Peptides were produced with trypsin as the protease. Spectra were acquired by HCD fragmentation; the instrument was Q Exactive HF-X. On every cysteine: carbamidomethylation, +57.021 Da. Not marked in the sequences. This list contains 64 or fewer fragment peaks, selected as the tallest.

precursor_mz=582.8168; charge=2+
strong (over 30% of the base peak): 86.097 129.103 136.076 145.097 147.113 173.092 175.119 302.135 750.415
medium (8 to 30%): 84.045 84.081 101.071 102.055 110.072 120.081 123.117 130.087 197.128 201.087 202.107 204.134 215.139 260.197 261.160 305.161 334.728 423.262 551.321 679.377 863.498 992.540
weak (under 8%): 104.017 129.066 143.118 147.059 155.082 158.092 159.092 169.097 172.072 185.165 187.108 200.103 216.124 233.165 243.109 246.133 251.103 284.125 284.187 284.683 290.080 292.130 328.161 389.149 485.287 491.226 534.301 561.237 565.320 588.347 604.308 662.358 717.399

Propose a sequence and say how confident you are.
TAEIAQQYLK
Confidence: 99%

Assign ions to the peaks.
147.113,y1
260.197,y2
423.262,y3
551.321,y4
679.377,y5
750.415,y6
863.498,y7
992.540,y8
173.092,b2
302.135,b3
129.103,y1-H2O
130.087,y1-NH3
155.082,b2-H2O
284.125,b3-H2O
145.097,a2
200.103,int. AQ
201.087,int. AE
292.130,int. QY
328.161,int. AQQ
491.226,int. AQQY
84.045,immonium E-H2O
84.081,immonium K-NH3
86.097,immonium L/I
101.071,immonium Q
102.055,immonium E
136.076,immonium Y

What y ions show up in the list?
y1, y2, y3, y4, y5, y6, y7 and y8.

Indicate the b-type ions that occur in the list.
b2 and b3.

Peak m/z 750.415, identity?
It is y6 at m/z 750.415: the last 6 residues (AQQYLK), charge 1+.

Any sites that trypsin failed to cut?
Missed cleavages: none.